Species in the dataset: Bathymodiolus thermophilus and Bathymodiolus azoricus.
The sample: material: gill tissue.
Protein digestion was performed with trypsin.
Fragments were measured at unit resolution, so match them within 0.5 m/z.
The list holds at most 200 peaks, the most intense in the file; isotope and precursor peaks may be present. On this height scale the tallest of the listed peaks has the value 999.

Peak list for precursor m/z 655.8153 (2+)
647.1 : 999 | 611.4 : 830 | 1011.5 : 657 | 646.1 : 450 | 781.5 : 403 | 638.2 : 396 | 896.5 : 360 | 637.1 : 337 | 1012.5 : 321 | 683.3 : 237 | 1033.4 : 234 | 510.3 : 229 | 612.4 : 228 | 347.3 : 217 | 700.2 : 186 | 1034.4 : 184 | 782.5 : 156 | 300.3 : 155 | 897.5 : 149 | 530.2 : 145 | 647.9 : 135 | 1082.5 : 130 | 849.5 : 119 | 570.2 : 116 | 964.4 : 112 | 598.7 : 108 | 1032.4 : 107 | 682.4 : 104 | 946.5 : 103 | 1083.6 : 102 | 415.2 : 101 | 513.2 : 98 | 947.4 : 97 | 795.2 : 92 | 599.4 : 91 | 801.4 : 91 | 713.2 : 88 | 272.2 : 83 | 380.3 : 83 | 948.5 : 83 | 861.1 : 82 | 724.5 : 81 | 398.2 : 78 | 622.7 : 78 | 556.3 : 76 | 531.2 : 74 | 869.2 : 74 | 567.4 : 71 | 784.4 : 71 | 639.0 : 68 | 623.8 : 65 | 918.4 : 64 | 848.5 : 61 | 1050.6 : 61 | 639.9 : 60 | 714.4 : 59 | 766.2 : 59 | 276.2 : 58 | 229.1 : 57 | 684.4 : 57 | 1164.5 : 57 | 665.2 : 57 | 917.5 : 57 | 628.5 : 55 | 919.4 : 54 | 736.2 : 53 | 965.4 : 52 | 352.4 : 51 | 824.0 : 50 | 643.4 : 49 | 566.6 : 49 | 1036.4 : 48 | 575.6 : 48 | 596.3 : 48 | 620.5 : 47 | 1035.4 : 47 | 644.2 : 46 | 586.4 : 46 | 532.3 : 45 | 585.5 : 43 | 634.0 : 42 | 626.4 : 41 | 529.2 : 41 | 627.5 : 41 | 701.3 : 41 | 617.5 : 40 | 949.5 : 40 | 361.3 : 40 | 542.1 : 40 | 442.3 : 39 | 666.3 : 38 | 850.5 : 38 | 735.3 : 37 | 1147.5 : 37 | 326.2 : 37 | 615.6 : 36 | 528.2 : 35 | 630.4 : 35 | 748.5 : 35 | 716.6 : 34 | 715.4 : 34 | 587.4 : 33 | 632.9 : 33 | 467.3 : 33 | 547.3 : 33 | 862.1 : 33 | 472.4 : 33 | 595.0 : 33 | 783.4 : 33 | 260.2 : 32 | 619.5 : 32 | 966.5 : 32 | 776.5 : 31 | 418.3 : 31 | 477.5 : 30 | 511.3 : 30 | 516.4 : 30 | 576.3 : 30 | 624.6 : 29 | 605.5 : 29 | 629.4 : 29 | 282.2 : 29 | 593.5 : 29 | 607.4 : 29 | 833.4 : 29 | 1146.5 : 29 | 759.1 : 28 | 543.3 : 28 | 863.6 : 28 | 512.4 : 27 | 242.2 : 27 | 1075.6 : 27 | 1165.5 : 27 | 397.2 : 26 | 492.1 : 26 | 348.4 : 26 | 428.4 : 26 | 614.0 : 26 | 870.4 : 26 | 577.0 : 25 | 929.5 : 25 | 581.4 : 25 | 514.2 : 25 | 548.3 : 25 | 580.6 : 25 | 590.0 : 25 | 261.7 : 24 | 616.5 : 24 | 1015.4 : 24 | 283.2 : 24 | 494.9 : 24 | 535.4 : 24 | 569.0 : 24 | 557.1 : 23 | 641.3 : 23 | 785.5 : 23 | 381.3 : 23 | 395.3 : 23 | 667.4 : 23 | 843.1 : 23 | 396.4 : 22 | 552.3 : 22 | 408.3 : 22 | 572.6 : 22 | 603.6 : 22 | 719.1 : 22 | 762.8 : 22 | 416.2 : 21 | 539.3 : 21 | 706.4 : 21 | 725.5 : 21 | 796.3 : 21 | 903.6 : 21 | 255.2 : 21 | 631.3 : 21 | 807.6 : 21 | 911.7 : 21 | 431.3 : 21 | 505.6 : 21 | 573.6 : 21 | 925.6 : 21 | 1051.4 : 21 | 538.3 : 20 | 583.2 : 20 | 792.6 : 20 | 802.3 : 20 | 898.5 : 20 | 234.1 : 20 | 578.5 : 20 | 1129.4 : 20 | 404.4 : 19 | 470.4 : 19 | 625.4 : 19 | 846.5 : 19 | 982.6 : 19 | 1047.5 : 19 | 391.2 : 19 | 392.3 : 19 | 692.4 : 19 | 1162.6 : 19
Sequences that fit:
1. GGNADDGITYSLK (50%)
2. GGNADDGITYSIK (50%)
Peak assignments, assuming the first: y2+ 260.2; y3+ 347.3; y4+ 510.3; y5+ 611.4; y6+ 724.5; y7+ 781.5; y8+ 896.5; y9+ 1011.5; y10+ 1082.5; y11++ 598.7; b3+ 229.1; b4+ 300.3; b5+ 415.2; b6+ 530.2; b8+ 700.2; b9+ 801.4; b10+ 964.4; b12+ 1164.5; y6-H2O+ 706.4; b5-NH3+ 398.2; b6-NH3+ 513.2; b7-NH3+ 570.2; b8-H2O+ 682.4; b8-NH3+ 683.3; b10-H2O+ 946.5; b11-H2O+ 1033.4; b12-H2O+ 1146.5; b12-NH3+ 1147.5; a4+ 272.2; p-H2O++ 647.1; b5+ iso1 416.2; y4+ iso1 511.3; b6-NH3+ iso1 514.2; y5+ iso1 612.4; b8-NH3+ iso1 684.4; b8+ iso1 701.3; y6+ iso1 725.5; y7+ iso1 782.5; b9+ iso1 802.3; y8+ iso1 897.5; b10+ iso1 965.4; y9+ iso1 1012.5; y10+ iso1 1083.6; b12+ iso1 1165.5